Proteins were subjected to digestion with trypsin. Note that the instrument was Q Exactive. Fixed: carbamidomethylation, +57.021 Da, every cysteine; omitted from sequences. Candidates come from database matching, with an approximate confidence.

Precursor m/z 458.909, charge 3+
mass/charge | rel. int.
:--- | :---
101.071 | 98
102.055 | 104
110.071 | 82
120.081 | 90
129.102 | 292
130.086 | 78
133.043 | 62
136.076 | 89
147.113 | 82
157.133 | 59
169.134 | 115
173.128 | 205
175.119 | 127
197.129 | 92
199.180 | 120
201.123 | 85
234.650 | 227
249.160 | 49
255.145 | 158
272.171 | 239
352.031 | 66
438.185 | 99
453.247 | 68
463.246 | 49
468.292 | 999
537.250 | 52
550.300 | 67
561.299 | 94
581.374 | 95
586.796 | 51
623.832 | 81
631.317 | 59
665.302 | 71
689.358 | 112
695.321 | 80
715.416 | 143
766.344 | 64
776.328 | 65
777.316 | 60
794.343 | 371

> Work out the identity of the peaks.
immonium Q	101.071
immonium E	102.055
immonium H	110.071
int PV-CO	169.134
y1+	175.119
int PV	197.129
y4++	234.650
y2-NH3+	255.145
y2+	272.171
y4+	468.292
y5+	581.374
y12++	631.317
b7+	665.302
a8+	766.344
b8-H2O+	776.328
b8-NH3+	777.316
b8+	794.343

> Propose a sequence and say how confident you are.
LGHGDQGEIPVPR
Est. probability: 99%
Alternatives: none found

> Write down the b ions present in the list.
b7 and b8.